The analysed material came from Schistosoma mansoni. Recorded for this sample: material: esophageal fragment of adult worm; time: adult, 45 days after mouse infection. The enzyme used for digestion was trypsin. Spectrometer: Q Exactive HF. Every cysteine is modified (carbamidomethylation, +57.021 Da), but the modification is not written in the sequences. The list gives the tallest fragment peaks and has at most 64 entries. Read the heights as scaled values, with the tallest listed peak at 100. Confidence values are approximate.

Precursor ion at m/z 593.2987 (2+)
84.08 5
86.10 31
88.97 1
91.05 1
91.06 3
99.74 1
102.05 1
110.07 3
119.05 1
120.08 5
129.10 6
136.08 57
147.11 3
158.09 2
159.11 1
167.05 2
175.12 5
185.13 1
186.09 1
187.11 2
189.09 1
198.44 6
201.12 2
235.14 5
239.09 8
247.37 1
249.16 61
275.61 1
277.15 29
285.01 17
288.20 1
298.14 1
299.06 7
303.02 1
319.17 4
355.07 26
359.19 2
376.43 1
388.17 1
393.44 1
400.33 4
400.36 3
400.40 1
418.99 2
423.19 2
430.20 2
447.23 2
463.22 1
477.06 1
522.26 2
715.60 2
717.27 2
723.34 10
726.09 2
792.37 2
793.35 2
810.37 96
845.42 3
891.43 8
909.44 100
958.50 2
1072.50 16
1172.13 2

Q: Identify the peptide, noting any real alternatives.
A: LYVSEFQGSR (firm, 99%)

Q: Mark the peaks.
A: y1 = 175.12; y3 = 319.17; y4 = 447.23; y6 = 723.34; y7 = 810.37; y8 = 909.44; y9 = 1072.50; b2 = 277.15; y1-NH3 = 158.09; y4-NH3 = 430.20; y7-H2O = 792.37; y7-NH3 = 793.35; y8-H2O = 891.43; a2 = 249.16; int VS-CO = 159.11; int QG = 186.09; int VS = 187.11; imm(L/I) = 86.10; imm(E) = 102.05; imm(F) = 120.08; imm(Y) = 136.08

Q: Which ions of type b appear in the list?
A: b2.

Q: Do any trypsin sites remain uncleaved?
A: Zero.

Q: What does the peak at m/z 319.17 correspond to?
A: The ion observed at m/z 319.17 is y3. It represents the last 3 residues (GSR), charge 1+.